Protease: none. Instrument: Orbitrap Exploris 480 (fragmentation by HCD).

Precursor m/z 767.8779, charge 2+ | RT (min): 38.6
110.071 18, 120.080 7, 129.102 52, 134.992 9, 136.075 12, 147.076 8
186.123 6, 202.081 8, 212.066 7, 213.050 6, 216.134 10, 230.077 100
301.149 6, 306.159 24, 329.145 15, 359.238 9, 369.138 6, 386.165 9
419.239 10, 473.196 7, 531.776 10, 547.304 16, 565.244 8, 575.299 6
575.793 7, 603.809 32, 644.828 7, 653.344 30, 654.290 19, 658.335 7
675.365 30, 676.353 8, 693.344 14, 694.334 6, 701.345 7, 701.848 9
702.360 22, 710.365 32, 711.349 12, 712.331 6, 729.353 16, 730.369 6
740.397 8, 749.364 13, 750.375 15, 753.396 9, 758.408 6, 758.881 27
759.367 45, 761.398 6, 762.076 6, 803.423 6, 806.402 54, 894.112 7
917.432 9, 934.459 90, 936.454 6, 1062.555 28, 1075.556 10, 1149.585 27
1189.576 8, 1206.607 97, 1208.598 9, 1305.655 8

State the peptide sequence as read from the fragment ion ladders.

Taking the precursor at m/z 767.8779 with its charge of 2+, we get a neutral mass of 1533.741 Da.

Reading the y ions from the C-terminus, with water plus a proton (19.018) as the start:
y2 306.159: +287.141 = a mass that would fit M + R, or T + W
y3 419.239: +113.080 = L/I
y4 547.304: +128.065 = Q
y5 675.365: +128.061 = Q
y6 806.402: +131.037 = M
y7 934.459: +128.057 = Q
y8 1062.555: +128.096 = K
y9 1149.585: +87.030 = S
y10 1206.607: +57.022 = G
Remaining mass between the last y ion and MH+: 328.14 = a stretch of undetermined residues

b ladder from the N-terminus, baseline proton = 1.007:
b2 230.077: +229.070 = a mass that would fit D + N
b3 329.145: +99.068 = V
b4 386.165: +57.020 = G
b5 473.196: +87.031 = S
b7 729.353: +256.157 = a mass that would fit K + Q

These steps get as far as [229.070 Da]VGSKQMQQL[287.141 Da], leaving the gaps open. L is written for L/I.

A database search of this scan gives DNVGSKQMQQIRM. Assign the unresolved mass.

229.070 Da is DN, whose residues add up to 229.070.
287.141 Da is RM, whose residues add up to 287.142.
Peptide mass: 1533.739 Da (calculated).

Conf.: 99%
Peak assignments: 230.077 (b2), 1206.607 (y10), 934.459 (y7), 806.402 (y6), 759.367 (precursor-NH3++), 603.809 (y10++), 710.365 (y12++), 653.344 (y11++), 675.365 (y5), 1062.555 (y8), 1149.585 (y9), 758.881 (precursor-H2O++), 306.159 (y2), 547.304 (y4), 729.353 (b7), 329.145 (b3), 693.344 (b12++), 711.349 (b7-H2O), 531.776 (y8++), 419.239 (y3), 216.134 (internal SK), 701.848 (y12-NH3++), 917.432 (y7-NH3), 386.165 (b4), 202.081 (a2), 1305.655 (y11), 1189.576 (y10-NH3), 212.066 (b2-H2O), 473.196 (b5), 644.828 (y11-NH3++), 701.345 (y12-H2O++), 658.335 (y5-NH3), 369.138 (b4-NH3), 213.050 (b2-NH3), 301.149 (b6++), 575.299 (y9++), 712.331 (b7-NH3)